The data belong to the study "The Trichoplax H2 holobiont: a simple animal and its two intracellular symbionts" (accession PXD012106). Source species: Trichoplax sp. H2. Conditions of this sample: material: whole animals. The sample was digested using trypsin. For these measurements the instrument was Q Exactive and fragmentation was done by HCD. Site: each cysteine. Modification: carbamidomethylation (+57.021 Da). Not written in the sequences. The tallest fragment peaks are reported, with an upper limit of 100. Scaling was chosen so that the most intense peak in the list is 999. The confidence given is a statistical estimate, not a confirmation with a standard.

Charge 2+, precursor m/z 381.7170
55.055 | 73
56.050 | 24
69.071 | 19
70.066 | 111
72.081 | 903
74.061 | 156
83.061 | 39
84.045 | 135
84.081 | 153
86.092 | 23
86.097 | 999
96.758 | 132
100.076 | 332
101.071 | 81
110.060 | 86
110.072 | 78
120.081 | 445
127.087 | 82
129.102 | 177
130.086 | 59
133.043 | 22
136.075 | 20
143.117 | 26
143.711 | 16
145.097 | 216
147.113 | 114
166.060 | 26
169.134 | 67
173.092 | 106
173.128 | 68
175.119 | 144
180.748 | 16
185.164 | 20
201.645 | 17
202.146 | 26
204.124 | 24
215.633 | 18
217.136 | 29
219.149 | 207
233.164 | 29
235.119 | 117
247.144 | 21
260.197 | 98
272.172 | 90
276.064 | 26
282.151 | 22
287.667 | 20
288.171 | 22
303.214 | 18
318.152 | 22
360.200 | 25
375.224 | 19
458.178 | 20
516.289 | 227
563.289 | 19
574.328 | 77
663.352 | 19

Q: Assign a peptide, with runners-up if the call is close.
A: VFGVQGR (90%)

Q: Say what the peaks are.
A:
72.081,imm V
84.045,imm Q-NH3
101.071,imm Q
120.081,imm F
175.119,y1
219.149,a2
247.144,b2
360.200,y3
516.289,y5
663.352,y6

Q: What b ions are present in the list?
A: b2.

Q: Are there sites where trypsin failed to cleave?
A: None.

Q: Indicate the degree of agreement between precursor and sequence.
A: The error is +1.3 ppm, given a calculated m/z of 381.7165.